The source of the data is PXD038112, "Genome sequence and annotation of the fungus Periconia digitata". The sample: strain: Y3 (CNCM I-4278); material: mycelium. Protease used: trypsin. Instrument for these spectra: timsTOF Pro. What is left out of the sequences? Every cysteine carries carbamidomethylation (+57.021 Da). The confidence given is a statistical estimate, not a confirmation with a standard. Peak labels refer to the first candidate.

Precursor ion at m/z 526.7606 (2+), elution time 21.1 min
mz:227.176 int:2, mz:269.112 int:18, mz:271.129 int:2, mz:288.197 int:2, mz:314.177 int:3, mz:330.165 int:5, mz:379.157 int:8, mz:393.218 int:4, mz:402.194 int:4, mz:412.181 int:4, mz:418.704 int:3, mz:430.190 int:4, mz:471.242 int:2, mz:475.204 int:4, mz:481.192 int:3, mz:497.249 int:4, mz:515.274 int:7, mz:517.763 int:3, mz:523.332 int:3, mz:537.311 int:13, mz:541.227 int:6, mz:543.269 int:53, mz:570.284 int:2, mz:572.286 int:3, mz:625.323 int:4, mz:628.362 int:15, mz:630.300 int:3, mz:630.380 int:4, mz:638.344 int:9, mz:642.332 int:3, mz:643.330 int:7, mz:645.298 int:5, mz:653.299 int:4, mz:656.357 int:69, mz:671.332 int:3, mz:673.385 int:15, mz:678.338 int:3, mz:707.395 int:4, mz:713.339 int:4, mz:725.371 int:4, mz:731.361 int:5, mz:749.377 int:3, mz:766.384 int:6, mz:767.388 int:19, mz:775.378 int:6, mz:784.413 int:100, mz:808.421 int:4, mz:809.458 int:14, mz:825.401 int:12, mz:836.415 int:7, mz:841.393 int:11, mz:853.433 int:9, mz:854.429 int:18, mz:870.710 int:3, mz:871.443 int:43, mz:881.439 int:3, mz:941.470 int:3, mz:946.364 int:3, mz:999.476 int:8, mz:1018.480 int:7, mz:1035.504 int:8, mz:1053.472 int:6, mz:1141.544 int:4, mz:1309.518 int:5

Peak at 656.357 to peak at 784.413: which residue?
Gap of 128.056 observed, consistent with residue mass 128.059 for glutamine (Q).

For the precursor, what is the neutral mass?
1051.507 Da, found by subtracting 1.00728 from the m/z and multiplying the difference by 2.

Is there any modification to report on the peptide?
None to report.

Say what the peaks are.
{"y2": 269.112, "y3-H2O": 379.157, "a4": 402.194, "b4-H2O": 412.181, "b4": 430.190, "int DELL": 471.242, "precursor-H2O++": 517.763, "b5": 543.269, "a6": 628.362, "b6-H2O": 638.344, "b6": 656.357, "b7-NH3": 767.388, "b7": 784.413, "b8-H2O": 853.433, "b8-NH3": 854.429, "b8": 871.443}

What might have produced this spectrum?
KGDELLQSY 99%

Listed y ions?
y2.

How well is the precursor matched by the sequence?
The error is -11.3 ppm, given a calculated m/z of 526.7666.

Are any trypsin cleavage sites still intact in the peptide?
The number of missed sites is 1: after K1.